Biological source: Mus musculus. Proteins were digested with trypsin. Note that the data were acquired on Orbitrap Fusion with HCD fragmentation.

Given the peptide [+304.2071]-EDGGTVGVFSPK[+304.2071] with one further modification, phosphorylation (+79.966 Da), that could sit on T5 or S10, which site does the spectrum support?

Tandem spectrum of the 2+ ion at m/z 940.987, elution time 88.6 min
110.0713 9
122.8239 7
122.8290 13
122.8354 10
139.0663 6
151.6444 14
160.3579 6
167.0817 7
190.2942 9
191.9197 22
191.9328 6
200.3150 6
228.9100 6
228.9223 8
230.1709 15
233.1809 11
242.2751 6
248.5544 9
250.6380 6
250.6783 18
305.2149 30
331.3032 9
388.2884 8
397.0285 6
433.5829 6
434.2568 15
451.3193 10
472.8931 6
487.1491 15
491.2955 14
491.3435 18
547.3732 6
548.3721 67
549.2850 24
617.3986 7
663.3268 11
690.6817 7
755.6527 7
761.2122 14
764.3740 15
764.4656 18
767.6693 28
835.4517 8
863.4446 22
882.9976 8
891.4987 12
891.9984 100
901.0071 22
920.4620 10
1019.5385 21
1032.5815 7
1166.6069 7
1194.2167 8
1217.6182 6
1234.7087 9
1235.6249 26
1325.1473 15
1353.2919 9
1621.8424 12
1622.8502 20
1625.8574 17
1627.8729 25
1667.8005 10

Answer: S10 ([+304.2071]-EDGGTVGVFS[+79.9663]PK[+304.2071]). ion(s): b5 at 764.3740, b6 at 863.4446 and b8 at 1019.5385 | fits: S10 | does not fit: T5.

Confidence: near certain, 99%
Fragment ions:
891.9984	p-H3PO4(2+)
548.3721	y2
305.2149	whole tag
1235.6249	b10-H3PO4
549.2850	b2
863.4446	b6
1019.5385	b8
764.4656	y4-H3PO4
764.3740	b5
434.2568	b1
663.3268	b4
920.4620	b7
451.3193	y1
1234.7087	y10-H3PO4
835.4517	a6
1166.6069	b9
617.3986	y3-H3PO4